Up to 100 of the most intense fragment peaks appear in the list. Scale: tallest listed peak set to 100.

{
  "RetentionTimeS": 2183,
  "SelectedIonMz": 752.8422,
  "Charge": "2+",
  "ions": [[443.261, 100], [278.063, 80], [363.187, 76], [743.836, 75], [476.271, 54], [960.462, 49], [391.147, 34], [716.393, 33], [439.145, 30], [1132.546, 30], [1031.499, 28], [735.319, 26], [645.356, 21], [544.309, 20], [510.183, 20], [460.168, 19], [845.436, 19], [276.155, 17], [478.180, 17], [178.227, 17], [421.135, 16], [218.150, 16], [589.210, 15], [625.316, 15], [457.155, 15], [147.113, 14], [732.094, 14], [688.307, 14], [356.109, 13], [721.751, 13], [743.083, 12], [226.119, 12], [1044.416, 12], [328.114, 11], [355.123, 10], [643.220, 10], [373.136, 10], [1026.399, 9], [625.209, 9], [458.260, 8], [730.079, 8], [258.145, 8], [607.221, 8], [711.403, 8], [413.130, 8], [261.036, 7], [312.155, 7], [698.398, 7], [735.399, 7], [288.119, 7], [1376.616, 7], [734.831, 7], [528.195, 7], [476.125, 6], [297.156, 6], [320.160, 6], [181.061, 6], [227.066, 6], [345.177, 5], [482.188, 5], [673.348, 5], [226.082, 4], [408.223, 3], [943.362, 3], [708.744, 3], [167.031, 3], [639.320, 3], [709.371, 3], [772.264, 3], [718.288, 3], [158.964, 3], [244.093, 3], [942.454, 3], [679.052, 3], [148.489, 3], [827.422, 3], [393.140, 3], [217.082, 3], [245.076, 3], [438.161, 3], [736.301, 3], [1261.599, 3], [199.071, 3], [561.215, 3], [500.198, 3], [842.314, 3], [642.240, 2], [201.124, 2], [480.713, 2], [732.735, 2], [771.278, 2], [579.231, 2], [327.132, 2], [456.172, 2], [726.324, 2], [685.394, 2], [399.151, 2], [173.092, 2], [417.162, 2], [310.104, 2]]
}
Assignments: 147.113 [y1], 218.150 [y2], 443.261 [y4], 544.309 [y5], 645.356 [y6], 716.393 [y7], 845.436 [y8], 960.462 [y9], 1031.499 [y10], 1132.546 [y11], 1261.599 [y12], 1376.616 [y13], 244.093 [b2], 373.136 [b3], 201.124 [y2-NH3], 827.422 [y8-H2O], 942.454 [y9-H2O], 226.082 [b2-H2O], 227.066 [b2-NH3], 355.123 [b3-H2O], 356.109 [b3-NH3], 456.172 [b4-H2O], 457.155 [b4-NH3], 528.195 [b5-NH3], 642.240 [b6-H2O], 643.220 [b6-NH3], 771.278 [b7-H2O], 772.264 [b7-NH3], 842.314 [b8-H2O], 943.362 [b9-H2O], 1044.416 [b10-H2O], 743.836 [precursor-H2O^2], 173.092 [int(TA)], 217.082 [int(N[+0.9840]E-CO)], 226.119 [int(PQ)], 245.076 [int(N[+0.9840]E)], 288.119 [int(TAD)], 297.156 [int(PQA)], 417.162 [int(N[+0.9840]ETA)]
Best match: QN[+0.9840]ETADEATTPQAK [high, 99%]
Modified residues: deamidation on N2 | Elemental formula: C60H97N17O28 | Monoisotopic mass: 1503.6689 Da | Precursor mass error: +0.6 ppm | Share of listed intensity explained: 45% | Bonds covered: 12 of 13 | Protein's organism: Mus musculus

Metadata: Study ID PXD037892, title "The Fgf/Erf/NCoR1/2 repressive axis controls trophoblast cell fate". This one is from Mus musculus. Sample conditions: strain: TSGFP trophoblast stem cell line; material: trophoblast stem cells; genotype: Tbl1x-3xFlag overexpression; treatment: PD0325901; dose: 3 µM; extract: anti-FLAG co-immunoprecipitation of nuclear extract, on-bead digest; method: Orbitrap Fusion Lumos. Digestion of the proteins employed trypsin. The method of fragmentation was HCD.